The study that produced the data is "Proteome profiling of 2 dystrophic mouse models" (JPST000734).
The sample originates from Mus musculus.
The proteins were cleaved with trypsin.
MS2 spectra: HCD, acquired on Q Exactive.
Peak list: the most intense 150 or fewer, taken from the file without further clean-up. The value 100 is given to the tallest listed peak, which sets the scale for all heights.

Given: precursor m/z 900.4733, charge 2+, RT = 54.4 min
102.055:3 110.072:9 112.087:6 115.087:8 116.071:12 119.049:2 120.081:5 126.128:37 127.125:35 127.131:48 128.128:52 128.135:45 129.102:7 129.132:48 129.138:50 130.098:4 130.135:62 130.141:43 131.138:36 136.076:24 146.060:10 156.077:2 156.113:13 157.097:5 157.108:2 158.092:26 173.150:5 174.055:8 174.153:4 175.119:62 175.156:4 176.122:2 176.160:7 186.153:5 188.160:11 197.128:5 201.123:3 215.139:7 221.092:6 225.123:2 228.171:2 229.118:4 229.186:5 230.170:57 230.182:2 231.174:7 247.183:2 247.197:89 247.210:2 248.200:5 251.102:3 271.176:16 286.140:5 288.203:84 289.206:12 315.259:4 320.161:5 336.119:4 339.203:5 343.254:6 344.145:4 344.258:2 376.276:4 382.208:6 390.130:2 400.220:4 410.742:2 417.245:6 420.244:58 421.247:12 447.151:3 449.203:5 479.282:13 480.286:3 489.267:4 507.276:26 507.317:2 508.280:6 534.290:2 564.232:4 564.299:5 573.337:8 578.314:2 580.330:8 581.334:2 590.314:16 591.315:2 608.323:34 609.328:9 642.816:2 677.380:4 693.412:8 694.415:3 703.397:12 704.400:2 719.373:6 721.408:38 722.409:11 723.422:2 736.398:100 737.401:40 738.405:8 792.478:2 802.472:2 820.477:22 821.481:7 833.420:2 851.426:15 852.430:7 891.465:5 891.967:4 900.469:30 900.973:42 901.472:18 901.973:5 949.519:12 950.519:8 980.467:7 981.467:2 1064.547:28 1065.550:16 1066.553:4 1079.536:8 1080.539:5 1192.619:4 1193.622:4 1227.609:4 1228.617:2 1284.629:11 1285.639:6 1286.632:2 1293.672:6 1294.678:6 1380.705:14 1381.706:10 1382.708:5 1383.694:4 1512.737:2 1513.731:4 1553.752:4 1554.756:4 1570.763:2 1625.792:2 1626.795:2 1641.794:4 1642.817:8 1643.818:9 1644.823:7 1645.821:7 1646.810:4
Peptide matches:
1) (tmt)-W(kyn)STLVEDYGVELR - 0.90
Mods: a TMT 6/10/11-plex tag on the N-terminus and oxidation to kynurenine on W1; Chemical formula: C78[13C]4H127N18[15N]O26; Theoretical neutral mass: 1798.9304 Da; Mass error: +0.9 ppm; Share of listed intensity explained: 83%; Cleavages seen: 12 of 12; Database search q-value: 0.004; Protein: 26S proteasome non-ATPase regulatory subunit 12 (Psmd12, Q9D8W5); Residues: 317-329
Peaks accounted for: 102.06 imm E; 112.09 imm R-NH3; 126.13 reporter; 127.13 reporter; 127.13 reporter; 128.13 reporter; 128.14 reporter; 129.10 internal GV-CO; 129.13 reporter; 129.14 reporter; 130.14 reporter; 130.14 reporter; 131.14 reporter; 136.08 imm Y; 157.10 internal GV; 157.11 y1-H2O; 158.09 y1-NH3; 175.12 y1; 176.12 y1 isotope; 197.13 internal TL-H2O; 201.12 internal VE-CO; 215.14 internal TL; 221.09 internal YG; 229.12 internal VE; 230.17 tag ion; 231.17 tag ion isotope; 271.18 y2-NH3; 286.14 internal GVE; 288.20 y2; 289.21 y2 isotope; 320.16 internal YGV; 336.12 internal DYG; 344.15 internal VED; 400.22 y3-NH3; 417.25 y3; 420.24 b1; 421.25 b1 isotope; 449.20 internal YGVE; 479.28 a2; 480.29 a2 isotope; 489.27 b2-H2O; 507.28 b2; 508.28 b2 isotope; 573.34 y5; 580.33 a3; 581.33 a3 isotope; 590.31 b3-H2O; 591.32 b3-H2O isotope; 608.32 b3; 609.33 b3 isotope; 693.41 a4; 694.42 a4 isotope; 703.40 b4-H2O; 704.40 b4-H2O isotope; 719.37 y6-NH3; 721.41 b4; 722.41 b4 isotope; 736.40 y6; 737.40 y6 isotope; 738.41 y6 2nd isotope; 792.48 a5; 802.47 b5-H2O; 820.48 b5; 821.48 b5 isotope; 833.42 y7-H2O; 851.43 y7; 852.43 y7 isotope; 891.47 parent-H2O++; 891.97 parent-H2O++ isotope; 900.47 parent++; 900.97 parent++ isotope; 901.47 parent++ 2nd isotope; 901.97 parent++ 3rd isotope; 949.52 b6; 950.52 b6 isotope; 980.47 y8; 981.47 y8 isotope; 1064.55 b7; 1065.55 b7 isotope; 1066.55 b7 2nd isotope; 1079.54 y9; 1080.54 y9 isotope; 1192.62 y10; 1193.62 y10 isotope; 1227.61 b8; 1228.62 b8 isotope; 1284.63 b9; 1285.64 b9 isotope; 1286.63 b9 2nd isotope; 1293.67 y11; 1294.68 y11 isotope; 1380.71 y12; 1381.71 y12 isotope; 1382.71 y12 2nd isotope; 1383.69 b10; 1512.74 b11